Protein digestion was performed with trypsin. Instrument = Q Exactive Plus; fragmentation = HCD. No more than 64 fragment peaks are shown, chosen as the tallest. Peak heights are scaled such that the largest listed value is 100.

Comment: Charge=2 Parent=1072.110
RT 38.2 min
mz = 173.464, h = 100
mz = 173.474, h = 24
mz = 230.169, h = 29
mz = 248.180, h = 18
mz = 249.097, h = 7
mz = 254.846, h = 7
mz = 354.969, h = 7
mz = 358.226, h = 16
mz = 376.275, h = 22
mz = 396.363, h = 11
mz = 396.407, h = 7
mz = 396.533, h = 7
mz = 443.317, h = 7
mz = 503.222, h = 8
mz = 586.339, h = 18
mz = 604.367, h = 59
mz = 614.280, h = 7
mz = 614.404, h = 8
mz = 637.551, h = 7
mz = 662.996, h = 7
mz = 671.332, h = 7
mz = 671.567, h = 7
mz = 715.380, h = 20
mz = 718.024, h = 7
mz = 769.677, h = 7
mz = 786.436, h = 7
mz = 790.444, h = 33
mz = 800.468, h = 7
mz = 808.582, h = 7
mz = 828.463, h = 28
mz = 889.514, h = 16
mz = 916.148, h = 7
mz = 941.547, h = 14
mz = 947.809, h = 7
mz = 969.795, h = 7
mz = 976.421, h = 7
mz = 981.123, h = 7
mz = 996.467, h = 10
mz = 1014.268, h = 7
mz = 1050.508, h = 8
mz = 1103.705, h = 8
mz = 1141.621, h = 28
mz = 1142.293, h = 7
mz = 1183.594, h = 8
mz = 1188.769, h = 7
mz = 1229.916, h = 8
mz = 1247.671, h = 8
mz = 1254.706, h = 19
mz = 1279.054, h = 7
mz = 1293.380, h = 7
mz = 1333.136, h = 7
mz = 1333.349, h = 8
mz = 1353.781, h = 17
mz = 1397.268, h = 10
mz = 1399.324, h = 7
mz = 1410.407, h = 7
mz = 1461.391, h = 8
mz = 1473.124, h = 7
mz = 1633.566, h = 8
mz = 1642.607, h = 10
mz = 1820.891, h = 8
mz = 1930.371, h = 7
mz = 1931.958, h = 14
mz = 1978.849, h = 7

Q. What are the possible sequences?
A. {"[TMT6plex]-QIDELIEAIVWPMK[TMT6plex]": "99%"}

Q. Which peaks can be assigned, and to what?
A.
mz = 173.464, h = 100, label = none
mz = 173.474, h = 24, label = none
mz = 230.169, h = 29, label = intact tag
mz = 248.180, h = 18, label = none
mz = 249.097, h = 7, label = none
mz = 254.846, h = 7, label = none
mz = 354.969, h = 7, label = none
mz = 358.226, h = 16, label = b1+
mz = 376.275, h = 22, label = y1+
mz = 396.363, h = 11, label = none
mz = 396.407, h = 7, label = none
mz = 396.533, h = 7, label = none
mz = 443.317, h = 7, label = a2+
mz = 503.222, h = 8, label = none
mz = 586.339, h = 18, label = b3+
mz = 604.367, h = 59, label = y3+
mz = 614.280, h = 7, label = none
mz = 614.404, h = 8, label = none
mz = 637.551, h = 7, label = none
mz = 662.996, h = 7, label = none
mz = 671.332, h = 7, label = none
mz = 671.567, h = 7, label = none
mz = 715.380, h = 20, label = b4+
mz = 718.024, h = 7, label = none
mz = 769.677, h = 7, label = none
mz = 786.436, h = 7, label = none
mz = 790.444, h = 33, label = y4+
mz = 800.468, h = 7, label = a5+
mz = 808.582, h = 7, label = none
mz = 828.463, h = 28, label = b5+
mz = 889.514, h = 16, label = y5+
mz = 916.148, h = 7, label = none
mz = 941.547, h = 14, label = b6+
mz = 947.809, h = 7, label = none
mz = 969.795, h = 7, label = none
mz = 976.421, h = 7, label = none
mz = 981.123, h = 7, label = none
mz = 996.467, h = 10, label = none
mz = 1014.268, h = 7, label = none
mz = 1050.508, h = 8, label = none
mz = 1103.705, h = 8, label = none
mz = 1141.621, h = 28, label = b8+
mz = 1142.293, h = 7, label = none
mz = 1183.594, h = 8, label = none
mz = 1188.769, h = 7, label = none
mz = 1229.916, h = 8, label = none
mz = 1247.671, h = 8, label = none
mz = 1254.706, h = 19, label = b9+
mz = 1279.054, h = 7, label = none
mz = 1293.380, h = 7, label = none
mz = 1333.136, h = 7, label = none
mz = 1333.349, h = 8, label = none
mz = 1353.781, h = 17, label = b10+
mz = 1397.268, h = 10, label = none
mz = 1399.324, h = 7, label = none
mz = 1410.407, h = 7, label = none
mz = 1461.391, h = 8, label = none
mz = 1473.124, h = 7, label = none
mz = 1633.566, h = 8, label = none
mz = 1642.607, h = 10, label = none
mz = 1820.891, h = 8, label = none
mz = 1930.371, h = 7, label = none
mz = 1931.958, h = 14, label = none
mz = 1978.849, h = 7, label = none

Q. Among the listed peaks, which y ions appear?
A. y1, y3, y4 and y5.